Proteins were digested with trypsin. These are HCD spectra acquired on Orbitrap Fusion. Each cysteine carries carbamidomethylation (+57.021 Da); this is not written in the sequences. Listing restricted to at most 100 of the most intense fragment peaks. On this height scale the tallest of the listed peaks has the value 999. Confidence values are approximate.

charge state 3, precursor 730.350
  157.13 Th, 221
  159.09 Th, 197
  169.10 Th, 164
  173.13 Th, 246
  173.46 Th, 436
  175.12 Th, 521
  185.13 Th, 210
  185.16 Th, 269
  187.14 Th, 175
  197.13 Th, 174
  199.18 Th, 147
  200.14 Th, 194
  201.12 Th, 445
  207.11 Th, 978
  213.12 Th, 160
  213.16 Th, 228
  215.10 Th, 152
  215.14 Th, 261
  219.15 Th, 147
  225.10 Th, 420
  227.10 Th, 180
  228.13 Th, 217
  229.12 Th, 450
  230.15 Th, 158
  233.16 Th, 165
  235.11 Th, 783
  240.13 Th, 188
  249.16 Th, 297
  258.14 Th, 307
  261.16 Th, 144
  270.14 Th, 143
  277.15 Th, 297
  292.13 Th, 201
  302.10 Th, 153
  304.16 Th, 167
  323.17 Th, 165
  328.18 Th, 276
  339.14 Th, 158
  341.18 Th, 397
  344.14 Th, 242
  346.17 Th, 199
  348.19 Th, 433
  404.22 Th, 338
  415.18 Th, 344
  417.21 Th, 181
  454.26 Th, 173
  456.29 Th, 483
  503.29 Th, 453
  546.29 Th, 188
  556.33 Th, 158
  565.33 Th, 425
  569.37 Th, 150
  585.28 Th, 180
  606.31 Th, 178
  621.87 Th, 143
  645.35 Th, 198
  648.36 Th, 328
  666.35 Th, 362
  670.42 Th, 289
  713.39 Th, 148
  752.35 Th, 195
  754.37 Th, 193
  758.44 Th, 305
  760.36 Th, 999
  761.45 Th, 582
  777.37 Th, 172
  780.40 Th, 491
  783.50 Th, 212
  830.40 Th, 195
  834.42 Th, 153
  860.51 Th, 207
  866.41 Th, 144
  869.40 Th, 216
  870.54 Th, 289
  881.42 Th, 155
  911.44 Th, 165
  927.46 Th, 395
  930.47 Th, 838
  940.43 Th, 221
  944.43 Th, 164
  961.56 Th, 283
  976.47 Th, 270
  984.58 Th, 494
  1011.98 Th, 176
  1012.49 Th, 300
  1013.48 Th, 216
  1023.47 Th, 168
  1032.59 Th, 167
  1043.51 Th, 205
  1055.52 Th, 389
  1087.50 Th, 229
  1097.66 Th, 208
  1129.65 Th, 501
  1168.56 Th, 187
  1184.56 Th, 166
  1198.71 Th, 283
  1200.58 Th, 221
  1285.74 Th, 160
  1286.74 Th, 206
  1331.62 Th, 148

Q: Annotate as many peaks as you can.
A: 175.12 y1 +R, 404.22 y3 +QT, 503.29 y4 +V, 666.35 y5 +Y, 780.40 y6 +N, 927.46 y7 +F, 1055.52 y9 +GA, 1184.56 y10 +E, 235.11 b2 +AY, 348.19 b3 +L, 777.37 b7, 207.11 a2

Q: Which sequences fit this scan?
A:
#1 AYLVSNEPMEGAFNYVQTR [0.99]

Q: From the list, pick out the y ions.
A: y1, y3, y4, y5, y6, y7, y9 and y10.

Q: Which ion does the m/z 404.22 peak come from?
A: It is y3 at m/z 404.22: the last 3 residues (QTR), charge 1+.

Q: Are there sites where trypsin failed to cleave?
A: None were missed.